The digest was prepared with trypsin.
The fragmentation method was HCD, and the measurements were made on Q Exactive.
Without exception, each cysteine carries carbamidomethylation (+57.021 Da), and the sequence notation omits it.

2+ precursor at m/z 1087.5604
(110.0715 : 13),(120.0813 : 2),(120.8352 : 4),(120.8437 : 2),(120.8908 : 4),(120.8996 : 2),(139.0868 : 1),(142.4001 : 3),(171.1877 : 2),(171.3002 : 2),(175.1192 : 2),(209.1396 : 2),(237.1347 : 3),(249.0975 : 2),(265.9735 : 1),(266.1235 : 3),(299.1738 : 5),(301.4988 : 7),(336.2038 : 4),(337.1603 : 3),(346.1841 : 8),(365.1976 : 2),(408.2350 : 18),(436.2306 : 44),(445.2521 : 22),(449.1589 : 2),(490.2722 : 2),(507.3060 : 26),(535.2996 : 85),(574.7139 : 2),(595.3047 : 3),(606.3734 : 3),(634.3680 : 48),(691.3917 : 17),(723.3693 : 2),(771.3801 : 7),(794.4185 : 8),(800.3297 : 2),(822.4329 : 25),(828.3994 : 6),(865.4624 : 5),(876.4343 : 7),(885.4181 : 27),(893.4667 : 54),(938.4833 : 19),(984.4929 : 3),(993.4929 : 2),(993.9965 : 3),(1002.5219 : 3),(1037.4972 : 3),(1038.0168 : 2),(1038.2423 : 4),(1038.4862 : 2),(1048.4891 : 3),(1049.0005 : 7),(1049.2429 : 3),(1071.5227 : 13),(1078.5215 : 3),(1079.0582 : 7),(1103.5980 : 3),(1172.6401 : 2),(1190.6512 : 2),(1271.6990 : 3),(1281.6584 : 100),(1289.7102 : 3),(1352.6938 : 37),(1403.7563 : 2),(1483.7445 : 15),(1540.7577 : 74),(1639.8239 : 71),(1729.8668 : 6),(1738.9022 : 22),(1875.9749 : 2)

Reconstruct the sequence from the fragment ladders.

For precursor m/z 1087.5604 and charge 2+: neutral mass 2173.106 Da.

Here is the y series, read from the C-terminus and starting from water plus a proton (19.018):
y1 175.1192: +156.1014 = R
y? 346.1841: +171.0649 = a gap, perhaps G + N
y? 445.2521: +99.0680 = V
y? 771.3801: +326.1280 = tentatively Y + Y
y? 828.3994: +57.0193 = G
y? 885.4181: +57.0187 = G
y? 984.4929: +99.0748 = V
y? 1071.5227: +87.0298 = S
y? 1281.6584: +210.1357 = a gap, perhaps L/I + P
y? 1352.6938: +71.0354 = A
y? 1483.7445: +131.0507 = M
y? 1540.7577: +57.0132 = G
y? 1639.8239: +99.0662 = V
y? 1738.9022: +99.0783 = V
y? 1875.9749: +137.0727 = H
From: last y ion; to: whole peptide (MH+); difference: 298.14 = residues not identified by this step

The b-ion series, read from the N-terminus, with a start of 1.007 (one proton):
b? 299.1738: +298.1665 = residues not identified by this step
b? 436.2306: +137.0568 = H
b? 535.2996: +99.0690 = V
b? 634.3680: +99.0684 = V
b? 691.3917: +57.0237 = G
b? 822.4329: +131.0412 = M
b? 893.4667: +71.0338 = A
b? 1103.5980: +210.1313 = a gap, perhaps L/I + P
b? 1289.7102: +186.1122 = a gap, perhaps S + V
b? 1403.7563: +114.0461 = tentatively N, or G + G
b? 1729.8668: +326.1105 = tentatively Y + Y

These steps get as far as <298.1665>HVVGMA<210.1313>SVGG<326.1105>V<171.0649>R, leaving the gaps open.

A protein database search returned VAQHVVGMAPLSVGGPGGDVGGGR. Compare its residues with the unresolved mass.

VAQ accounts for the 298.1665 gap (calc. 298.164).
PL accounts for the 210.1313 gap (calc. 210.137).
PGGD accounts for the 326.1105 gap (calc. 326.123).
GGG accounts for the 171.0649 gap (calc. 171.064).
Peptide mass: 2173.106 Da (calculated).

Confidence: 0.99
Assignments: 175.1192 = y1 | 346.1841 = y4 | 445.2521 = y5 | 771.3801 = y9 | 828.3994 = y10 | 885.4181 = y11 | 984.4929 = y12 | 1071.5227 = y13 | 1281.6584 = y15 | 1352.6938 = y16 | 1483.7445 = y17 | 1540.7577 = y18 | 1639.8239 = y19 | 1738.9022 = y20 | 1875.9749 = y21 | 938.4833 = y21²⁺ | 1002.5219 = y22²⁺ | 1038.0168 = y23²⁺ | 299.1738 = b3 | 436.2306 = b4 | 535.2996 = b5 | 634.3680 = b6 | 691.3917 = b7 | 822.4329 = b8 | 893.4667 = b9 | 1103.5980 = b11 | 1190.6512 = b12 | 1289.7102 = b13 | 1403.7563 = b15 | 1729.8668 = b19 | 993.4929 = y22-H2O²⁺ | 993.9965 = y22-NH3²⁺ | 876.4343 = b9-NH3 | 1172.6401 = b12-H2O | 1271.6990 = b13-H2O | 408.2350 = a4 | 507.3060 = a5 | 606.3734 = a6 | 1079.0582 = prec-NH3²⁺ | 209.1396 = HV-CO internal | 237.1347 = HV internal | 266.1235 = QH internal | 336.2038 = HVV internal | 337.1603 = AQH internal | 365.1976 = QHV internal | 110.0715 = H immonium